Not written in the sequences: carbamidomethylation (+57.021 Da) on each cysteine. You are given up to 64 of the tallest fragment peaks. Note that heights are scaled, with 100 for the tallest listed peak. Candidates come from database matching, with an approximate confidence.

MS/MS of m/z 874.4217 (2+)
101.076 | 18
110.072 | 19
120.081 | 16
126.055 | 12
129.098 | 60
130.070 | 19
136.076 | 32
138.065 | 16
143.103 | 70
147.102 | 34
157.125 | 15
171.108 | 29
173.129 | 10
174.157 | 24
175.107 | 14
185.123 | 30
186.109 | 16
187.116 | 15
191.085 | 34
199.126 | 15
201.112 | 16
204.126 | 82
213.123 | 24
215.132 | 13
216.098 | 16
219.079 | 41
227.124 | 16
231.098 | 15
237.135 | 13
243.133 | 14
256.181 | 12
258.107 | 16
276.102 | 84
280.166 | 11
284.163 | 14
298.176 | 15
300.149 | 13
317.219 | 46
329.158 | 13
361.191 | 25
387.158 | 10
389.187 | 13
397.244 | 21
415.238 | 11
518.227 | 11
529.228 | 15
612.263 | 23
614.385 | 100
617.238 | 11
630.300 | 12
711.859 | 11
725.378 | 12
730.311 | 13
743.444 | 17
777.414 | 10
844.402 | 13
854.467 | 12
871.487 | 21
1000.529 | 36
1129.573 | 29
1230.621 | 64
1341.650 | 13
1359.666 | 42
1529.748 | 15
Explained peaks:
191.085 a(2)
219.079 b(2)
276.102 b(3)
280.166 PSI-18 internal
298.176 PSI internal
317.219 y(3)
361.191 a(4)
389.187 b(4)
518.227 b(5)
614.385 y(6)
730.311 b(7)-18
854.467 y(8)-17
871.487 y(8)
1000.529 y(9)
1129.573 y(10)
1230.621 y(11)
1341.650 y(12)-18
1359.666 y(12)
1529.748 y(14)
Suggested sequence: SMGLETEEQEPSIIGK
Probability: 0.99
Modifications: none | Explained intensity: 41% | Bond coverage: 9 of 15 | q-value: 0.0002 | Source protein: Protein-glutamine gamma-glutamyltransferase E (TGM3, Q08188) | Protein positions: 471-486 | Neutral mass: 1746.829 Da | Termini: one end was not made by the enzyme | Order taken from the database: S1-M2, Q9-E10, P11-I13, I14-K16

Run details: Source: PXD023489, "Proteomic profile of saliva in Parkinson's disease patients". Organism(s): Homo sapiens. Sample conditions: material: saliva. The enzyme used for digestion was trypsin. MS/MS acquired on Q Exactive.